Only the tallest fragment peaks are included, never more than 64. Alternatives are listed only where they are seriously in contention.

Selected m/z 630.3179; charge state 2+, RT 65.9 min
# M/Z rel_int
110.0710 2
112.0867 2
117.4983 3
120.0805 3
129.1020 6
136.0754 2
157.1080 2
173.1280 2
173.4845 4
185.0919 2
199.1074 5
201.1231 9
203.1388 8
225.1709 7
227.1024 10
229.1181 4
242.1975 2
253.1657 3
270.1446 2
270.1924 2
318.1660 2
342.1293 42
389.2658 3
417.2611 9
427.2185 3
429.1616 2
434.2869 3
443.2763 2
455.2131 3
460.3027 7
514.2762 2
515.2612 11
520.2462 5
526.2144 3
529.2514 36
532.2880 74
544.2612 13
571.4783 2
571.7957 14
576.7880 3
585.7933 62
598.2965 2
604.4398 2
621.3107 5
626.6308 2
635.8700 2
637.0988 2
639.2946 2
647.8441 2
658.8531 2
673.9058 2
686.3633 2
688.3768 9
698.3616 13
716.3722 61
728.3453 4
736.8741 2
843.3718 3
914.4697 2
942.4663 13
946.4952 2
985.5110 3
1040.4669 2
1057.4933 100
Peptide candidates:
  RIFDPSPEDIA, confident
Formula: C56H86N14O19 | Calculated monoisotopic mass: 1258.6194 Da | Mass error: +1.5 ppm | Share of listed intensity explained: 87% | Cleavages seen: 7 of 10 | Protein: GTP-binding protein 8 (GTPBP8, Q8N3Z3) | Stretches of unproven order: R1-I2, P5-S6, P7-E8
Explained peaks: 112.09 = imm(R-NH3), 120.08 = imm(F), 185.09 = int PS, 199.11 = int PE-CO, 201.12 = int DI-CO, 203.14 = y2, 227.10 = int PE, 229.12 = int DI, 242.20 = a2, 253.17 = b2-NH3, 270.19 = b2, 318.17 = y3, 342.13 = int PED, 389.27 = a3, 417.26 = b3, 429.16 = int SPED, 455.21 = int PEDI, 514.28 = b4-H2O, 515.26 = b4-NH3, 520.25 = b9-H2O++, 526.21 = int PSPED, 529.25 = b9++, 532.29 = b4, 544.26 = y5, 576.79 = b10-H2O++, 585.79 = b10++, 621.31 = precursor-H2O++, 639.29 = int PSPEDI, 688.38 = a6, 698.36 = b6-H2O, 716.37 = b6, 728.35 = y7, 843.37 = y8, 914.47 = a8, 942.47 = b8, 1040.47 = b9-NH3, 1057.49 = b9

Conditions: The biological material was derived from Homo sapiens. Recorded for this sample: run type: fraction series; strain: SK-N-MC expressing HLA-A*02:01; material: cells; health: Ewing sarcoma; treatment: interferon gamma; dose: 100 IU/mL; time: 24 h; extract: HLA class I peptides (bb7.2 immunoprecipitation); fraction: 10. No protease digestion was performed before the peptides were measured. Fragment spectra were generated by HCD and measured on Orbitrap Fusion.